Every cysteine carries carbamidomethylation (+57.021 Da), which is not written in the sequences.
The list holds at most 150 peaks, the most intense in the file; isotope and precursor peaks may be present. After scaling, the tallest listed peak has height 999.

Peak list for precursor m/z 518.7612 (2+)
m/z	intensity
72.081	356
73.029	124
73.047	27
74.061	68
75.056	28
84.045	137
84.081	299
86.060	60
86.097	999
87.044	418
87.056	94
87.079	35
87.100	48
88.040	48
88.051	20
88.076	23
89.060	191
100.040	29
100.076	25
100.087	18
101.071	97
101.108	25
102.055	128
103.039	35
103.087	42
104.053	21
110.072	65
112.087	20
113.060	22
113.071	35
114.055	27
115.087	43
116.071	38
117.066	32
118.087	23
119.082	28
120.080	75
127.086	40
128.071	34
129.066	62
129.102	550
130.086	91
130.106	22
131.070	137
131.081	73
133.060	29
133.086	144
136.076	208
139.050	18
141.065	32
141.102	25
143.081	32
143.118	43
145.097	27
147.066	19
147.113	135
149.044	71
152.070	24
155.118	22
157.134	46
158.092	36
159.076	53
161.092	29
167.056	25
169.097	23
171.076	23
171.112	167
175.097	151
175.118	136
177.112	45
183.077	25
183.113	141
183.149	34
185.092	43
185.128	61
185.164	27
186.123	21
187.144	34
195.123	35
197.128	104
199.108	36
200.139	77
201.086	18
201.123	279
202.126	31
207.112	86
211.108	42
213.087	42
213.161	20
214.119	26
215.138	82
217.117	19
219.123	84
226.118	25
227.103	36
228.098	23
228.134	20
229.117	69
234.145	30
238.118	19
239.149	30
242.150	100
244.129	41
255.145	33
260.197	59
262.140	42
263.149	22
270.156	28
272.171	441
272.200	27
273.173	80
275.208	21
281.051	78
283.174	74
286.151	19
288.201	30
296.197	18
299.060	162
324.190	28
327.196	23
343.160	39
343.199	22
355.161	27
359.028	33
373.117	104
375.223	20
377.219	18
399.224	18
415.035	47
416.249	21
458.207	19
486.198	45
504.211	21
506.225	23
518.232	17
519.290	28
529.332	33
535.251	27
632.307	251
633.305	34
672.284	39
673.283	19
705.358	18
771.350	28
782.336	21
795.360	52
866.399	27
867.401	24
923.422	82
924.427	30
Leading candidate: LGAYPCDLK [confident, 99%]
Modified residues: only the fixed ones
Mass error: +1.9 ppm
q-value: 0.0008
Organism: Pseudoramibacter alactolyticus
Neutral mass: 1035.508 Da
Stretches of unproven order: none
Marked peaks:
K-NH3 immonium	84.081
L/I immonium	86.097
D immonium	88.040
K immonium	101.108
y_1-H2O	129.102
y_1-NH3	130.086
y_1-H2O M+1	130.106
Y immonium	136.076
a_2	143.118
y_1	147.113
b_2	171.112
b_3	242.150
y_2	260.197
internal-PCD	373.117
y_3	375.223
internal-PCDL	486.198
y_4	535.251
y_5	632.307
y_5 M+1	633.305
y_6	795.360
y_7	866.399
y_7 M+1	867.401
y_8	923.422
y_8 M+1	924.427

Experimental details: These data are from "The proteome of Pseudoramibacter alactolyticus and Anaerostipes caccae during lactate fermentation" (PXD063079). Species listed for the study: Anaerostipes caccae and Pseudoramibacter alactolyticus. Mid-exponential cell pellets lysed by bead beating in deoxycholate/B-PER, TCA precipitation, reduction/alkylation, trypsin digestion, C18 tip cleanup; label-free nanoLC-MS/MS on Q Exactive, C18, positive mode, Top10 DDA. The enzyme used for digestion was trypsin. Run on Q Exactive, fragmented with HCD.